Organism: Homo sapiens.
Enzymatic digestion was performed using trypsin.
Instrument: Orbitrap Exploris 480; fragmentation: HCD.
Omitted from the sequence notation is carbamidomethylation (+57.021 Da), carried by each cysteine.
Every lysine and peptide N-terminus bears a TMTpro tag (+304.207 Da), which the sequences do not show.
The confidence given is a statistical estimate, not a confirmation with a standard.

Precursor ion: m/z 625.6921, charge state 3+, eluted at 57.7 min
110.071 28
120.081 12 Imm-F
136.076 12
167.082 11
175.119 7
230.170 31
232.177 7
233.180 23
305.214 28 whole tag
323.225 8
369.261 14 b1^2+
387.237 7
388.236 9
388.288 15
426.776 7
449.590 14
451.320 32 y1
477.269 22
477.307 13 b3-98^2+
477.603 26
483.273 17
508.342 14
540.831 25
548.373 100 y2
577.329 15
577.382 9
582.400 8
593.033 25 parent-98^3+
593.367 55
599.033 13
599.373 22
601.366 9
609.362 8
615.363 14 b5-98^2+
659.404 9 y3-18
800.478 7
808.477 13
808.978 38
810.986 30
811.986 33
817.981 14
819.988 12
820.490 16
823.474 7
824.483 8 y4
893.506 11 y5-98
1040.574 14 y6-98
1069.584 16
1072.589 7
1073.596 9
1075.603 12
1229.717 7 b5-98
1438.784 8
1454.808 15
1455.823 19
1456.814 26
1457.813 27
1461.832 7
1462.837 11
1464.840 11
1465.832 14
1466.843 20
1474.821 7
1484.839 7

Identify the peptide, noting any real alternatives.
KFS(ph)FEPK
Reliability: 99%